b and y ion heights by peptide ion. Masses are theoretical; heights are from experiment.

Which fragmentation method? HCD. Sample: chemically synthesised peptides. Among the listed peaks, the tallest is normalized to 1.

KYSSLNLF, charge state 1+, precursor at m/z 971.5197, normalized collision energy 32
292.166 0.170 = b2,
379.198 0.370 = b3,
393.213 0.080 = y3,
466.230 0.240 = b4,
579.314 0.970 = b5,
693.357 0.620 = b6,
806.441 1.000 = b7,
843.425 0.090 = y7

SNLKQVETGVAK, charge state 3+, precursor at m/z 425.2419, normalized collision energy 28
147.113 0.260 = y1,
202.082 0.430 = b2,
218.150 0.450 = y2,
238.147 0.100 = y5²⁺,
286.164 0.030 = b5²⁺,
315.166 0.110 = b3,
317.218 0.050 = y3,
374.240 0.420 = y4,
443.261 0.110 = b4,
475.287 1.000 = y5,
480.280 0.300 = y9²⁺,
536.822 0.270 = y10²⁺,
564.306 0.040 = b11²⁺,
571.320 0.350 = b5,
593.843 0.130 = y11²⁺,
604.330 0.450 = y6,
670.388 0.240 = b6,
703.398 0.210 = y7,
799.431 0.030 = b7,
831.457 0.260 = y8,
959.552 0.030 = y9

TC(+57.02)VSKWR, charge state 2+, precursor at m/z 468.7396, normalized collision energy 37
175.119 0.530 = y1,
262.086 0.360 = b2,
361.154 0.050 = b3,
361.198 0.170 = y2,
418.216 0.200 = y6²⁺,
489.293 0.180 = y3,
576.325 1.000 = y4,
675.394 0.890 = y5,
835.424 0.130 = y6